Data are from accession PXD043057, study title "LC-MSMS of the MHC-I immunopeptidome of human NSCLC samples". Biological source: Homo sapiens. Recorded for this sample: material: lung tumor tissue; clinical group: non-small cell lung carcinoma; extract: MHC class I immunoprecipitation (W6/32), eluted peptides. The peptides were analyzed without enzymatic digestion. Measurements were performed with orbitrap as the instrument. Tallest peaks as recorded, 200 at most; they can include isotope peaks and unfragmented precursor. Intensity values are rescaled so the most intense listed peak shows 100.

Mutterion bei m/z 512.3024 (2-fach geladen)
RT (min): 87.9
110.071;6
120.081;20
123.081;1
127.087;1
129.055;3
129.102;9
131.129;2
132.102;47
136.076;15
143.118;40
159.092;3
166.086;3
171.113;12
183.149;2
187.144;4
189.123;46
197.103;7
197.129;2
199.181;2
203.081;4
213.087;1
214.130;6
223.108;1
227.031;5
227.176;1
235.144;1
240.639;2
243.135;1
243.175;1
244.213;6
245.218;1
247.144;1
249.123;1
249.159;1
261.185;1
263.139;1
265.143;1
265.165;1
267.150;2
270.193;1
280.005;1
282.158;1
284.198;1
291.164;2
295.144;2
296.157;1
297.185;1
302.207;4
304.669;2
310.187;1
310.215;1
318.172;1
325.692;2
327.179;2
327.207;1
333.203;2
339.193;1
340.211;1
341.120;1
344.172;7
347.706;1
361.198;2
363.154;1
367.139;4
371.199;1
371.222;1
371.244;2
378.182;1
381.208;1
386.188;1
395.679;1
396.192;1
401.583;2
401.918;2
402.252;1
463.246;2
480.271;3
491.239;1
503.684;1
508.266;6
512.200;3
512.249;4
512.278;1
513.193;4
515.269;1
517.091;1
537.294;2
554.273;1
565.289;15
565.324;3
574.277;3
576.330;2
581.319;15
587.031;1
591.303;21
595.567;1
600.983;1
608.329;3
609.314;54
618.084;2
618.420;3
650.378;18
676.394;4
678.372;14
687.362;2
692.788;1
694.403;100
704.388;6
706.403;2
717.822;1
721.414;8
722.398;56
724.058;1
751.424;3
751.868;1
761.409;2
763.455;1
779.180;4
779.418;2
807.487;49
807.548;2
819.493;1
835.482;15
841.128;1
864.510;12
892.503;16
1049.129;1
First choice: GRFFTILGL
ID confidence: 0.99
Modifications: none
Error: -1.0 ppm
Protein: Transmembrane protein 223 (TMEM223, A0PJW6)
Protein positions: 42-50
Species: Homo sapiens
Neutral mass: 1022.590 Da
Fragment ions:
120.081 Imm-F
132.102 y1
171.113 y2-18
189.123 y2
197.103 b2-17
199.181 int(IL-28)
214.130 b2
227.176 int(IL)
249.123 int(FT)
267.150 int(FF-28)
284.198 y3-18
295.144 int(FF)
296.157 b5-18(2+)
302.207 y3
333.203 a3
344.172 b3-17
361.198 b3
378.182 int(FFT-18)
396.192 int(FFT)
480.271 a4
491.239 b4-17
508.266 b4
581.319 a5
591.303 b5-18
609.314 b5
694.403 a6
704.388 b6-18
722.398 b6
807.487 a7
835.482 b7
864.510 a8
892.503 b8